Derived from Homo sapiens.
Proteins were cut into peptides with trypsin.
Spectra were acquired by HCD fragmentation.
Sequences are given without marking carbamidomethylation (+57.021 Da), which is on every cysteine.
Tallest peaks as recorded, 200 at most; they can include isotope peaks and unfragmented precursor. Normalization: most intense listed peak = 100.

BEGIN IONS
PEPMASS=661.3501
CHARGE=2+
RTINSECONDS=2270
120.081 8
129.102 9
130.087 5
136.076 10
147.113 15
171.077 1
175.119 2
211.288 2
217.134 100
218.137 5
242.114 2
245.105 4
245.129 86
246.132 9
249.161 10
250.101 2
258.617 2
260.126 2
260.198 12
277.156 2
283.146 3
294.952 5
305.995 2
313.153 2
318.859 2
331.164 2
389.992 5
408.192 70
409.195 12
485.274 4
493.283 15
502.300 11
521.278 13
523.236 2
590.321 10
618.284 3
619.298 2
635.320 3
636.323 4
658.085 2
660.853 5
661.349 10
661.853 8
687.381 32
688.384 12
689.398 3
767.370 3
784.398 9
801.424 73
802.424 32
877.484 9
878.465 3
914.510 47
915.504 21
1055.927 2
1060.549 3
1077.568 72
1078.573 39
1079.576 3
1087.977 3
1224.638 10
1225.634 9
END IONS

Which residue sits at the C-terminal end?
Lysine, K.

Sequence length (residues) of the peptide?
The peptide has 11 residues.

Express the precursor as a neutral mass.
1320.686 Da, from (m/z − 1.00728) × 2.

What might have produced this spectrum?
PFYINGQNQIK
Conf.: 0.99

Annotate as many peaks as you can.
immonium F: 120.08
y1-18: 129.10
y1-17: 130.09
immonium Y: 136.08
y1: 147.11
a2: 217.13
a2+i: 218.14
b2: 245.13
b2+i: 246.13
internal-YI-28: 249.16
y2: 260.20
internal-YI: 277.16
b3: 408.19
b3+i: 409.20
y4-17: 485.27
a4: 493.28
y4: 502.30
b4: 521.28
b5: 635.32
parent(2+): 661.35
parent(2+)+i: 661.85
y6: 687.38
y6+i: 688.38
y7-17: 784.40
y7: 801.42
y7+i: 802.42
y8: 914.51
y9-17: 1060.55
y9: 1077.57
y9+i: 1078.57
y9+2i: 1079.58
y10: 1224.64
y10+i: 1225.63

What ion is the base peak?
At m/z 217.134 the ion is a2, which denotes the first 2 residues (PF), charge 1+, minus CO.

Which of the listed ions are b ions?
b2, b3, b4 and b5.

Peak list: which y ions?
y1, y2, y4, y6, y7, y8, y9 and y10.

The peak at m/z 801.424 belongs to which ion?
m/z 801.424 is assigned as y7, that is, the last 7 residues (NGQNQIK), charge 1+.